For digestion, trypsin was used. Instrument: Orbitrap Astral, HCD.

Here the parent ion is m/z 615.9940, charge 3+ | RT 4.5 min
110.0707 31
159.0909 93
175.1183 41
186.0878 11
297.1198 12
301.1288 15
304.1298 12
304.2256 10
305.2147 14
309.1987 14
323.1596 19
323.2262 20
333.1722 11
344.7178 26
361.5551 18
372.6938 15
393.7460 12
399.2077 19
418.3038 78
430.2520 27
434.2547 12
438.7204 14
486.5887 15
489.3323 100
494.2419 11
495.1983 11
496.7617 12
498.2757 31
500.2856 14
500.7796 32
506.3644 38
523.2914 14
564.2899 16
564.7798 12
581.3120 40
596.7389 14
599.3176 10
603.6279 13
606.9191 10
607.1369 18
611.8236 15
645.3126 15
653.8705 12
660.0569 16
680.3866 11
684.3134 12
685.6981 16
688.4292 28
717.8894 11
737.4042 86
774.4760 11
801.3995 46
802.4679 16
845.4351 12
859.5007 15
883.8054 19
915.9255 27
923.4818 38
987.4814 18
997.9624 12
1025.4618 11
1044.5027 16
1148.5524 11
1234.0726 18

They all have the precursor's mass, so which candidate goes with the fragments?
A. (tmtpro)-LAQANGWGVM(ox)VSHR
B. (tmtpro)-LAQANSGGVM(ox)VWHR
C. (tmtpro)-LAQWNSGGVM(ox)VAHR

The peptide is (tmtpro)-LAQANGWGVM(ox)VSHR (A). b and y ions with a match: 15 for A, 6 for B and 3 for C.

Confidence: confident
Peaks accounted for: [(175.1183, "y1"), (399.2077, "y3"), (498.2757, "y4"), (645.3126, "y5"), (323.1596, "y5^2"), (372.6938, "y6^2"), (801.3995, "y7"), (987.4814, "y8"), (494.2419, "y8^2"), (1044.5027, "y9"), (418.3038, "b1"), (489.3323, "b2"), (688.4292, "b4"), (802.4679, "b5"), (859.5007, "b6"), (581.3120, "y5-CH4SO"), (680.3866, "y6-CH4SO"), (737.4042, "y7-CH4SO"), (774.4760, "a5"), (923.4818, "precursor^2"), (186.0878, "AN internal"), (301.1288, "GWG internal"), (304.1298, "GVM(ox) internal"), (110.0707, "H immonium"), (159.0909, "W immonium"), (305.2147, "intact tag")]